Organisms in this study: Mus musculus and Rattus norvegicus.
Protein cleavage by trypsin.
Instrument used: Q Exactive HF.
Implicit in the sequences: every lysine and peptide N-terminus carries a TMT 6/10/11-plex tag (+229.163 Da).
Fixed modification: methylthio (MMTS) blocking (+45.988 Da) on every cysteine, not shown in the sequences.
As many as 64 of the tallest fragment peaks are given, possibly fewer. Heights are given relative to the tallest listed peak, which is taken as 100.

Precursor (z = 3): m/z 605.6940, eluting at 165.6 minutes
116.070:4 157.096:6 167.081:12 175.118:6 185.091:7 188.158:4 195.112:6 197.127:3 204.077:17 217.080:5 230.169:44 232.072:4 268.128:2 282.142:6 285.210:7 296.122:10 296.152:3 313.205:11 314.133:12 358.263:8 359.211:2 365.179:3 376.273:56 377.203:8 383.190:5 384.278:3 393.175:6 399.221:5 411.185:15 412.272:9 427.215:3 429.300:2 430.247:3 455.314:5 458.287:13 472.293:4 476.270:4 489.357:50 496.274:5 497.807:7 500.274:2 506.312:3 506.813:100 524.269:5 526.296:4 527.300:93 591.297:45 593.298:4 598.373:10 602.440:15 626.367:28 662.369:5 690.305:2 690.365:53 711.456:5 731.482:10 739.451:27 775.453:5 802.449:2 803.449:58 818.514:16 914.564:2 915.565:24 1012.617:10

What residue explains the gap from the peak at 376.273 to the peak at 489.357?
Gap of 113.084 observed, consistent with residue mass 113.084 for leucine or isoleucine (L/I).

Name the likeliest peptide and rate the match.
M(ox)VDVIPPSEILK - 99%

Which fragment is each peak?
m/z 376.273: y1
m/z 489.357: y2
m/z 602.440: y3
m/z 731.482: y4
m/z 818.514: y5
m/z 915.565: y6
m/z 458.287: y6²⁺
m/z 1012.617: y7
m/z 506.813: y7²⁺
m/z 377.203: b1
m/z 476.270: b2
m/z 591.297: b3
m/z 690.365: b4
m/z 803.449: b5
m/z 358.263: y1-H2O
m/z 497.807: y7-H2O²⁺
m/z 412.272: b2-CH4SO
m/z 527.300: b3-CH4SO
m/z 626.367: b4-CH4SO
m/z 739.451: b5-CH4SO
m/z 662.369: a4
m/z 775.453: a5
m/z 157.096: internal PS-CO
m/z 167.081: internal PS-H2O
m/z 185.091: internal PS
m/z 195.112: internal PP
m/z 217.080: internal SE
m/z 282.142: internal PPS
m/z 296.122: internal PSE-H2O
m/z 314.133: internal PSE
m/z 411.185: internal PPSE
m/z 427.215: internal PSEI
m/z 524.269: internal PPSEI
m/z 230.169: intact tag

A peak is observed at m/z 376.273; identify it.
Identity of m/z 376.273: y1 - the last residue (K), charge 1+.

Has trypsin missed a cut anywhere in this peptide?
No site was missed.

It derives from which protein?
Mitochondrial proton/calcium exchanger protein (Letm1, Q5XIN6, Rattus norvegicus), residues 514 to 525.